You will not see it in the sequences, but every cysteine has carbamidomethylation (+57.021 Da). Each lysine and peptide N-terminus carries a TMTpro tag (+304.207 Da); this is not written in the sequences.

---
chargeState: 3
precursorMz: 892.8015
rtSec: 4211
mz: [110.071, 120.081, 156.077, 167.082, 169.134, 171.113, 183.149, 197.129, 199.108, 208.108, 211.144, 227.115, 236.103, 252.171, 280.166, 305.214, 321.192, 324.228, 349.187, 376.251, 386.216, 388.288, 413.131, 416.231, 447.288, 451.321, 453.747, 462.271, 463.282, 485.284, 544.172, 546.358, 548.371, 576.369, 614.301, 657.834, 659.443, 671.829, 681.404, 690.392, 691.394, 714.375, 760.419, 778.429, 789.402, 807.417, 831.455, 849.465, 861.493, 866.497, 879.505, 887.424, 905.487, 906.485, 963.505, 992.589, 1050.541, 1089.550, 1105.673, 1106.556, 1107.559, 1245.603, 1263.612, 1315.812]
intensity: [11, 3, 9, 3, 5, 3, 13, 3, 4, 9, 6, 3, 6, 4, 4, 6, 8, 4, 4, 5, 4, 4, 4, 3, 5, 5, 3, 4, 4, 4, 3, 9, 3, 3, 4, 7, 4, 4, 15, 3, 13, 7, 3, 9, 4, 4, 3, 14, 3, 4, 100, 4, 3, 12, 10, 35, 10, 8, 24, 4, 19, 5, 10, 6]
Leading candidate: ASLDSAGGSGSS(ph)PILLPTPVVGGPR - 0.90 or ASLDSAGGSGS(ph)SPILLPTPVVGGPR - 0.05
Mods: phosphorylation on S12 | Calculated monoisotopic mass: 2675.3856 Da | Mass error: -1.1 ppm | Share of listed intensity explained: 69% | Backbone bonds with an ion: 17 of 24 | Precursor neutral mass: 2675.383 Da
Fragment matches, taking the likeliest candidate: 169.13 [int PV-CO] | 171.11 [int PT-CO] | 183.15 [int PI-CO] | 197.13 [int PV] | 199.11 [int PT] | 211.14 [int PI] | 305.21 [cleaved tag] | 324.23 [int PIL] | 376.25 [b1] | 386.22 [y4] | 463.28 [b2] | 485.28 [y5] | 548.37 [a3] | 576.37 [b3] | 681.40 [y7] | 691.39 [b4] | 760.42 [b5-H2O] | 778.43 [b5] | 831.46 [b6-H2O] | 849.47 [b6] | 861.49 [y9-H2O] | 879.51 [y9] | 906.49 [b7] | 963.51 [b8] | 992.59 [y10] | 1050.54 [b9] | 1089.55 [b10-H2O] | 1105.67 [y11] | 1107.56 [b10] | 1263.61 [b12-H3PO4] | 1315.81 [y13]

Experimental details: Organism of origin: Homo sapiens. Conditions of this sample: strain: HEC-50B; material: cells; time: 12 days culture; extract: phosphopeptides (Fe-NTA enrichment); mixed conditions: wild type and MAPK14 knockout, 2D monolayer and 3D spheroid; fraction: 1. The peptides result from digestion with trypsin. The spectra come from Orbitrap Exploris 480, and fragmentation was by HCD.